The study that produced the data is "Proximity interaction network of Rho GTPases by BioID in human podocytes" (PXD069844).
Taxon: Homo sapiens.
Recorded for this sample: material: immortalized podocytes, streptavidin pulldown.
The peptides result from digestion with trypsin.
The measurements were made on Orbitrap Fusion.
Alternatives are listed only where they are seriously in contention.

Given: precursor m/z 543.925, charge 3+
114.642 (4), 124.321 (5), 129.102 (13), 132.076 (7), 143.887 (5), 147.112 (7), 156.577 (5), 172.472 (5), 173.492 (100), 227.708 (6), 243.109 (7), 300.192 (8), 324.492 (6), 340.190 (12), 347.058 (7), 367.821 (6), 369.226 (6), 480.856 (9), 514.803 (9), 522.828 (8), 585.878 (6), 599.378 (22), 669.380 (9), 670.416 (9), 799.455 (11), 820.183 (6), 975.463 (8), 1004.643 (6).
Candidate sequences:
  NQDEESQEAPELLK	fairly high, 90%
Elemental formula: C67H108N18O29
Share of listed intensity explained: 25%
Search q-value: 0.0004
Precursor neutral mass: 1628.753 Da
Fragment ions:
  147.11 y1 +K
  599.38 y5
  300.19 y5^2+
  670.42 y6 +A
  799.46 y7 +E
  243.11 b2 +NQ
  129.10 y1-18